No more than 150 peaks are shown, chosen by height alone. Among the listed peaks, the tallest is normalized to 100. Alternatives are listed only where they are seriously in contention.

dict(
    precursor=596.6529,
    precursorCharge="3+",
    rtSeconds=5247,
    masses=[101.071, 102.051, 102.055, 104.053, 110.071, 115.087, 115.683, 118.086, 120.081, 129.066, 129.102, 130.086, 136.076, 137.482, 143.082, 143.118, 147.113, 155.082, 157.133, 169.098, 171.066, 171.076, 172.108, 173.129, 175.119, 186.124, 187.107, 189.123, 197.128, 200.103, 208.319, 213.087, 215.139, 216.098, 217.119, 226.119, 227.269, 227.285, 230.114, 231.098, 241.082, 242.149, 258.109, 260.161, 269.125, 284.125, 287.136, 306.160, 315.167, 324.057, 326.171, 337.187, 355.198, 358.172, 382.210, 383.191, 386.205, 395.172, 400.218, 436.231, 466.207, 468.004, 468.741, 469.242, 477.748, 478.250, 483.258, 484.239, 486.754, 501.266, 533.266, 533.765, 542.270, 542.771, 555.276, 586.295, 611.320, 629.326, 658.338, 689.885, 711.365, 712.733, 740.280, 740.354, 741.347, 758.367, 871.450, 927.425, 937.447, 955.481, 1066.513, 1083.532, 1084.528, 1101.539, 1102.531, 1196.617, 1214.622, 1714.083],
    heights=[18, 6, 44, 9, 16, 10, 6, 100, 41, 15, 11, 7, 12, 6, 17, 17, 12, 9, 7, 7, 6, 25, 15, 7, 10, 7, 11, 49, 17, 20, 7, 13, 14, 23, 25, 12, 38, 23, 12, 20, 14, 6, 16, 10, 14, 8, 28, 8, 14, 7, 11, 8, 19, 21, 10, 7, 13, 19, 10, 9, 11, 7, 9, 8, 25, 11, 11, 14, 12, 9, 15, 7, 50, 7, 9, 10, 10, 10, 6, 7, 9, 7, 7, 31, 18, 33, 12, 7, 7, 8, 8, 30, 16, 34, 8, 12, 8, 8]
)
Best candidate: QASITQELTEIVSGAAAV
Certainty: very strong
Mods: none; Formula: C76H130N20O29; Calculated mass: 1786.9313 Da; Cleavages seen: 12 of 17; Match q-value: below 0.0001; Observed mass: 1786.937 Da
Peak annotations: 118.086 y1, 189.123 y2, 102.055 imm. E, 1101.539 b10, 758.367 b7, 740.354 b7-H2O, 1083.532 b10-H2O, 287.136 b3, 216.098 internal-SGA, 200.103 b2, 741.347 b7-NH3, 101.071 a1, 1084.528 b10-H2O isotope, 172.108 a2, 484.239 b5-NH3, 315.167 internal-VSGA, 269.125 b3-H2O, 1196.617 b11-H2O, 871.450 b8, 483.258 b5-H2O, 611.320 b6-H2O, 629.326 b6, 260.161 y3, 382.210 b4-H2O, 400.218 b4, 501.266 b5, 1214.622 b11, 955.481 b9-NH3, 383.191 b4-NH3, 242.149 y3-H2O

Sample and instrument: Proteins were digested with trypsin. The technique used to fragment the peptides was HCD.